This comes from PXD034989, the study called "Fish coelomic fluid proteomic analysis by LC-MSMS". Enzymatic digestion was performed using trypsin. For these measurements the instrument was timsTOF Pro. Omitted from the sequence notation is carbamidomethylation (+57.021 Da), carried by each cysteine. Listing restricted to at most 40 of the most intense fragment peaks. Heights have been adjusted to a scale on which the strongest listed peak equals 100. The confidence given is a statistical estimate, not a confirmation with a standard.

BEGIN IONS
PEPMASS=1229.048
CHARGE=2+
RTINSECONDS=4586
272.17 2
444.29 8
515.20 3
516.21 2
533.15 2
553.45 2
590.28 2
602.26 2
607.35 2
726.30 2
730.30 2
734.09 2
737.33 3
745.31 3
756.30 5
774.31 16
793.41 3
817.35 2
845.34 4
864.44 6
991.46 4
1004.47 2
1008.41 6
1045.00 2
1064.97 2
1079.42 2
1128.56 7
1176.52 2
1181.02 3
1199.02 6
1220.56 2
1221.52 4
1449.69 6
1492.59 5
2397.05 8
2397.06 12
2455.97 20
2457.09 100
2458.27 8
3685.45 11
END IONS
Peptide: GCNEVDVAYSSFYTAADYPVTK
Match probability: 90%
Close rivals: -
Mods: only the fixed ones | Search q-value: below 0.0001 | Precursor neutral mass: 2456.081 Da
Peak assignments: y(4) 444.29; y(5) 607.35; y(7) 793.41; y(8) 864.44; y(10) 1128.56; y(13) 1449.69; b(7) 774.31; b(8) 845.34; b(9) 1008.41; b(13) 1492.59; b(7)-H2O 756.30; a(8) 817.35; prec 2457.09